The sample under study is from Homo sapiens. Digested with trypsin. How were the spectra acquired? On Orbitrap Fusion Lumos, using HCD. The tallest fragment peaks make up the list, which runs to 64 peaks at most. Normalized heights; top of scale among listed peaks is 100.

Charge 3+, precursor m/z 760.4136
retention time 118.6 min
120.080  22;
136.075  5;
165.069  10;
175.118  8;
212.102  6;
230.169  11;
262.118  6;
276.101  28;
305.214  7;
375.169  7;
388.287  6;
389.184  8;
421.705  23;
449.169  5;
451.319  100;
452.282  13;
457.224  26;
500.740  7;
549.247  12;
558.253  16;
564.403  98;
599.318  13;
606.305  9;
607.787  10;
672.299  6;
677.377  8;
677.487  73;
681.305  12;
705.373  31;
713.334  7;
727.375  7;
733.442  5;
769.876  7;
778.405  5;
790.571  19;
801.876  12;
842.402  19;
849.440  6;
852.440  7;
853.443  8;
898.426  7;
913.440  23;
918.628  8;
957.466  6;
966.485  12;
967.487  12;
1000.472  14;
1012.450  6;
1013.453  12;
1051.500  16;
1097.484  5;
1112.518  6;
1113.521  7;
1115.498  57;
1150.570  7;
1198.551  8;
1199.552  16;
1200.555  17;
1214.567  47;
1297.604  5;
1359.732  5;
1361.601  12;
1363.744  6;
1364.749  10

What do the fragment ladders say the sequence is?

With a charge of 3+, the precursor at m/z 760.4136 amounts to 2278.219 Da as a neutral molecule.

y ladder, starting at 19.018 for water plus a proton, read from the C-terminus:
y1 451.319: +432.301 = K(+304.21)
y2 564.403: +113.084 = L/I
y3 677.487: +113.084 = L/I
y4 790.571: +113.084 = L/I
y5 918.628: +128.057 = Q
MH+ exceeds the last y ion by 1360.60, corresponding to a gap (residues unknown)

b fragments, read from the N-terminus, starting with one proton (1.007):
b1 452.282: +451.275 = F with the terminal +304.21
b2 599.318: +147.036 = M(+15.99)
b3 727.375: +128.057 = Q
b4 842.402: +115.027 = D
b5 913.440: +71.038 = A
b6 1000.472: +87.032 = S
b7 1115.498: +115.026 = D
b8 1214.567: +99.069 = V
b9 1361.601: +147.034 = M(+15.99)

We match the spectrum to (tmtpro)-FM(ox)QDASDVM(ox)QLLLK(tmtpro), calculated mass 2278.220 Da. Caveat: nothing in these steps tells L from I.

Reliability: 0.99
Annotated peaks:
451.319: y1
564.403: y2
677.487: y3
790.571: y4
918.628: y5
452.282: b1
599.318: b2
727.375: b3
842.402: b4
913.440: b5
1000.472: b6
1115.498: b7
1214.567: b8
1361.601: b9
778.405: b4-CH4SO
849.440: b5-CH4SO
1051.500: b7-CH4SO
1097.484: b7-H2O
1150.570: b8-CH4SO
1297.604: b9-CH4SO
276.101: int M(ox)Q
375.169: int VM(ox)Q
389.184: int M(ox)QL
449.169: int SDVM(ox)
120.080: imm(F)
305.214: whole tag